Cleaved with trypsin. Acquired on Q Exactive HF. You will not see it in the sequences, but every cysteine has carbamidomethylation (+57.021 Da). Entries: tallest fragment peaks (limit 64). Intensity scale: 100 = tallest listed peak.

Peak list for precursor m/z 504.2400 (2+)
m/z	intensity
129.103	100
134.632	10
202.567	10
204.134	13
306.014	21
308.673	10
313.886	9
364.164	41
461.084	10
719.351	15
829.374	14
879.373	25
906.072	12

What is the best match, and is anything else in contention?
KCGQAVCGK
Match probability: 0.99

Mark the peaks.
m/z 129.103: y1-H2O
m/z 204.134: y2
m/z 364.164: y3
m/z 719.351: y7
m/z 879.373: y8

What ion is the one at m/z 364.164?
The ion y3 accounts for m/z 364.164: the last 3 residues (CGK), charge 1+.

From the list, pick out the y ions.
y2, y3, y7 and y8.

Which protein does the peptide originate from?
WD repeat and FYVE domain-containing protein 1 (WDFY1, Q8IWB7), residues 316 to 324.

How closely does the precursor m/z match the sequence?
Compared with the calculated m/z (504.2417), the error amounts to -3.3 ppm.